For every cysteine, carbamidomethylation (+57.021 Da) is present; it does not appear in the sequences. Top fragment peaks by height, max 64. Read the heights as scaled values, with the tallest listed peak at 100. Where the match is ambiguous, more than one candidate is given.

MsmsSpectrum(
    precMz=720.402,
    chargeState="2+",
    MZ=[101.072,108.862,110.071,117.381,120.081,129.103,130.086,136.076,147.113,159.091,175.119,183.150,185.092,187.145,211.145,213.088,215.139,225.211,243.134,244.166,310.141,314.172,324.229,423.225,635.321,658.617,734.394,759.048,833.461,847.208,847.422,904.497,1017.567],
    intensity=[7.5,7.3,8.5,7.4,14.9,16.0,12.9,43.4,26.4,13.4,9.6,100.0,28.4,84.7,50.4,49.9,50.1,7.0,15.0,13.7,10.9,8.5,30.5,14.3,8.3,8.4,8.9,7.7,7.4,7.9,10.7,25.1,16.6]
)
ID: PDPILAVVCGAVTK (near certain, 99%)
Mods: only the fixed ones
Calculated mass: 1438.7854 Da
Share of listed intensity explained: 35%
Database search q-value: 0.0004
Explained peaks:
ion	m/z
y1-H2O	129.103
y1-NH3	130.086
y1	147.113
a2	185.092
b2	213.088
b3	310.141
PIL internal	324.229
b4	423.225
y6	635.321
y7	734.394
y8	833.461
y9	904.497
y10	1017.567

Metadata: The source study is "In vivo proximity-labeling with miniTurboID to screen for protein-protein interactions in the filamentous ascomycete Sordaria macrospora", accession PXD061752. Sample source (organism): Sordaria macrospora. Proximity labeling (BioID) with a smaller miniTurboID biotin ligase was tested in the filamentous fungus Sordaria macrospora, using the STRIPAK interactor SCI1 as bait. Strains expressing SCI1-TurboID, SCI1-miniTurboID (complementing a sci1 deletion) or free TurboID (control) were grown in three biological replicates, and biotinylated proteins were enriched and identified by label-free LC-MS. Sample details: material: mycelium, biotin affinity-enriched proteins; medium: Biomalt maize medium. Digestion: trypsin. Acquisition was done on Q Exactive HF. The peak lists were processed by MaxQuant, which moves fragments of known charge to their 1+ m/z.